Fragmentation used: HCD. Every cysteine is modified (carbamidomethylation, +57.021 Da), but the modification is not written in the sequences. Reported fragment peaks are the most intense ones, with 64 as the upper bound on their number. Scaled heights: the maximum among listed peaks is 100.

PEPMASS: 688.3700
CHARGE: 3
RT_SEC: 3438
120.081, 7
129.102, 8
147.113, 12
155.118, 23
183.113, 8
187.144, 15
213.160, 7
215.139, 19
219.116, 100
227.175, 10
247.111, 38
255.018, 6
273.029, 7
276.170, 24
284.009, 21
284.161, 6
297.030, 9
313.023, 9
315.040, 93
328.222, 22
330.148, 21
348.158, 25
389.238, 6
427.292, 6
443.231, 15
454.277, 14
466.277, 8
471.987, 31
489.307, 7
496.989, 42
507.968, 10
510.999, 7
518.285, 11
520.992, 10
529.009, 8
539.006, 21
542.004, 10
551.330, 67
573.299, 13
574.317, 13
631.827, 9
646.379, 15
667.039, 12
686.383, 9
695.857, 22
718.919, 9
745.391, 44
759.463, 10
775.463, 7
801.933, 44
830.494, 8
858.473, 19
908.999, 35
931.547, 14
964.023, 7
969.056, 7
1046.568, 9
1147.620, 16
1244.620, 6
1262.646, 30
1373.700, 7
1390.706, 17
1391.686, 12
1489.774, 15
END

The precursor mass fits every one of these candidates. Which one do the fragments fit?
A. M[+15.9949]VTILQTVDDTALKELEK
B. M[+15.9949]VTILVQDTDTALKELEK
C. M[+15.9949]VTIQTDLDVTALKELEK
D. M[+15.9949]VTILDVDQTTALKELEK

Candidate B.

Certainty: high, 99%
Interpreted peaks: 129.102 is y1-18, 147.113 is y1, 183.113 is b2-64, 187.144 is internal TI-28, 213.160 is internal LV, 215.139 is internal TI, 219.116 is a2, 227.175 is internal IL, 247.111 is b2, 284.161 is b3-64, 328.222 is internal TIL, 330.148 is b3-18, 348.158 is b3, 389.238 is y3, 427.292 is internal VTIL, 443.231 is b4-18, 466.277 is y8^2+, 518.285 is y4, 631.827 is y11^2+, 646.379 is y5, 667.039 is parent-64^3+, 695.857 is y12^2+, 745.391 is y13^2+, 759.463 is y6, 801.933 is y14^2+, 830.494 is y7, 858.473 is y15^2+, 908.999 is y16^2+, 931.547 is y8, 1046.568 is y9, 1147.620 is y10, 1262.646 is y11, 1390.706 is y12, 1489.774 is y13